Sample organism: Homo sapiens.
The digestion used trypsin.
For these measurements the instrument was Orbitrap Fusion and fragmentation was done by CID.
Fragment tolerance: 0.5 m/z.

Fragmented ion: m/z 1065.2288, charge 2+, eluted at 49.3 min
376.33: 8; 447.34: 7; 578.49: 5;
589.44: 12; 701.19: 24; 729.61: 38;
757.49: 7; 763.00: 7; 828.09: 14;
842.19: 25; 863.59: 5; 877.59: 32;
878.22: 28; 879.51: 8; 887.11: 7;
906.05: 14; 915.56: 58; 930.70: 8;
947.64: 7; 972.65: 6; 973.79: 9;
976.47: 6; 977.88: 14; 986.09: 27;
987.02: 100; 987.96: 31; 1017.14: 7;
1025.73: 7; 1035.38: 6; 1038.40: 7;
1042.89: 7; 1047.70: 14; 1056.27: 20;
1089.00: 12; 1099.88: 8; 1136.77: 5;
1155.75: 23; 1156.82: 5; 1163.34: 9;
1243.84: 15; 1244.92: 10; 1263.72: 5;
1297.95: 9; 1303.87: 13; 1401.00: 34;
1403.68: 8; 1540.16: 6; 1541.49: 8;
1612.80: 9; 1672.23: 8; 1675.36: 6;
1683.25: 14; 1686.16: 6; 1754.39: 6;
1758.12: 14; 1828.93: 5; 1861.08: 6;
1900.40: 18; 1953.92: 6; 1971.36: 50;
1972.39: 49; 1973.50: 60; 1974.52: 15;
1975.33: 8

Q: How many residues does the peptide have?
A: Residue count: 10.

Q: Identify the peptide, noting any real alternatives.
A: [TMT6plex]-AAK[TMT6plex]PK[TMT6plex]K[TMT6plex]AAAK[TMT6plex]
Probability: 0.95
Competing matches: none close

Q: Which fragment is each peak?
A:
mz,ion
376.33,y1
447.34,y2
589.44,y4
1303.87,y6
1401.00,y7
701.19,y7(2+)
1758.12,y8
879.51,y8(2+)
915.56,y9(2+)
729.61,b3
1683.25,b8
842.19,b8(2+)
1754.39,b9
877.59,b9(2+)
1056.27,precursor-18(2+)

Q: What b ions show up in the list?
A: b3, b8 and b9.

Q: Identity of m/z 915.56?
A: m/z 915.56 = y9(2+); the last 9 residues (AKPKKAAAK), charge 2+.

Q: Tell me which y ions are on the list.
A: y1, y2, y4, y6, y7, y8 and y9.